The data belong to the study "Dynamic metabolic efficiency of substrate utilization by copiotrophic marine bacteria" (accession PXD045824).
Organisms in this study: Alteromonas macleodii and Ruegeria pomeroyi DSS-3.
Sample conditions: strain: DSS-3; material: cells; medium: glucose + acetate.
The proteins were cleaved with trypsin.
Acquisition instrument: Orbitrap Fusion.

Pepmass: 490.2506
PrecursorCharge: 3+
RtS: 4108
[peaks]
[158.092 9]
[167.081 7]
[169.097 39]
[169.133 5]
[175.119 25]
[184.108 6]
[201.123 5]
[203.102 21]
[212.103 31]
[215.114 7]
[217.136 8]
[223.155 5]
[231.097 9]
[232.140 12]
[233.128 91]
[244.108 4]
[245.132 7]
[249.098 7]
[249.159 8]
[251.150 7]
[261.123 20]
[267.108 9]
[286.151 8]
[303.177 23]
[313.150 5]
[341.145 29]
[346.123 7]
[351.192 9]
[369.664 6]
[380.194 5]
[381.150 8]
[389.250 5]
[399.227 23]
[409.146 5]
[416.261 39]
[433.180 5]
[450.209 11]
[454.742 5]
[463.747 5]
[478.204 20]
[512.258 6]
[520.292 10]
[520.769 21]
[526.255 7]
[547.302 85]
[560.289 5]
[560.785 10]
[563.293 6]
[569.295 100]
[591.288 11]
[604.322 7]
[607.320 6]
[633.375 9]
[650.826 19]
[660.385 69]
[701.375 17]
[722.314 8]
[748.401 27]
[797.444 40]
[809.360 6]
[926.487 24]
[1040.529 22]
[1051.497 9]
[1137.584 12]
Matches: {"APYPNEHLMLAGR": "99%"}
Modified residues: none; Cleavages seen: 11 of 12; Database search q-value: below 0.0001; Source protein: Acetyltransferase, GNAT family (SPO0888, Q5LV14); Protein positions: 126-138; Species: Ruegeria pomeroyi; Observed mass: 1467.730 Da; Residues the ladder does not order: A1-P2
Explained peaks:
158.092,y1-NH3
169.097,b2
175.119,y1
184.108,PN-CO internal
212.103,PN internal
215.114,y2-NH3
217.136,LM-CO internal
223.155,HL-CO internal
232.140,y2
233.128,PY-CO internal
245.132,LM internal
249.098,EH-H2O internal
251.150,HL internal
261.123,PY internal
267.108,EH internal
286.151,y3-NH3
303.177,y3
341.145,PNE internal
380.194,EHL internal
381.150,NEH internal
399.227,y7++
416.261,y4
454.742,y8-H2O++
463.747,y8++
478.204,PNEH internal
512.258,y9-NH3++
520.769,y9++
547.302,y5
560.289,y10-H2O++
560.785,y10-NH3++
569.295,y10++
591.288,PNEHL internal
650.826,y11++
660.385,y6
797.444,y7
809.360,b7
926.487,y8
1040.529,y9
1137.584,y10